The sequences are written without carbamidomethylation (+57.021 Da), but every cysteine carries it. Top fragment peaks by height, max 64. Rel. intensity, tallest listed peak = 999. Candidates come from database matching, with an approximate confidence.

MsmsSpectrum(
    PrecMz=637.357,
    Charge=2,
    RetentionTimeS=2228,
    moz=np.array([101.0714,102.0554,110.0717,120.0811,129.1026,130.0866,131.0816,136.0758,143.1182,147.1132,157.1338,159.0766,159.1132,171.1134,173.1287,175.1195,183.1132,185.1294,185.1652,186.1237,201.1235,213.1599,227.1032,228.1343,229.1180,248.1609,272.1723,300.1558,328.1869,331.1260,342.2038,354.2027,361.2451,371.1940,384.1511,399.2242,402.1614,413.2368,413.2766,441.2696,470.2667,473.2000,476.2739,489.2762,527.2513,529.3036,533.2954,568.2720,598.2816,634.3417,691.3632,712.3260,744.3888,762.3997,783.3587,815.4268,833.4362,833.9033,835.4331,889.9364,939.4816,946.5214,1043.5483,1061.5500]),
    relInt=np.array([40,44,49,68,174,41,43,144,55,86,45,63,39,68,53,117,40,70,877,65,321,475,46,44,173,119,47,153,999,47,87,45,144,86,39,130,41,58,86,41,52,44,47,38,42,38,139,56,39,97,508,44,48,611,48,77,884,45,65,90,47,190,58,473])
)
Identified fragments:
m/z 147.1132: y1
m/z 248.1609: y2
m/z 361.2451: y3
m/z 476.2739: y4
m/z 533.2954: y5
m/z 634.3417: y6
m/z 691.3632: y7
m/z 762.3997: y8
m/z 833.4362: y9
m/z 946.5214: y10
m/z 1061.5500: y11
m/z 213.1599: b2
m/z 328.1869: b3
m/z 441.2696: b4
m/z 129.1026: y1-H2O
m/z 130.0866: y1-NH3
m/z 744.3888: y8-H2O
m/z 815.4268: y9-H2O
m/z 185.1652: a2
m/z 413.2766: a4
m/z 131.0816: int(GT-CO)
m/z 157.1338: int(IA-CO)
m/z 159.0766: int(GT)
m/z 185.1294: int(IA)
m/z 201.1235: int(LD-CO)
m/z 229.1180: int(LD)
m/z 300.1558: int(DIA)
m/z 331.1260: int(GTGD)
m/z 342.2038: int(LDI)
m/z 371.1940: int(DIAA)
m/z 413.2368: int(LDIA)
Peptide: VLDIAAGTGDLTK, confident, 99%
Mods: none; Chemical formula: C55H96N14O20; Observed mass: 1272.699 Da

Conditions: organism=Burkholderia sp. H5.7(2011). Two Burkholderia strains isolated from uranium-contaminated soil were grown in microcosms with or without uranyl nitrate to study how they cope with uranium stress. Cell proteomes from treated and untreated cultures at day 1, the time of maximum uranium depletion, were compared by label-free shotgun proteomics alongside genome sequencing. Recorded for this sample: strain: SRS-46; genome: SAMN08567954; material: cells; treatment: uranyl nitrate; dose: 1000 µM uranium; time: 1 day; medium: 4 M medium with 0.04% yeast extract. Peptides were produced with trypsin as the protease. Spectra were acquired on Q Exactive.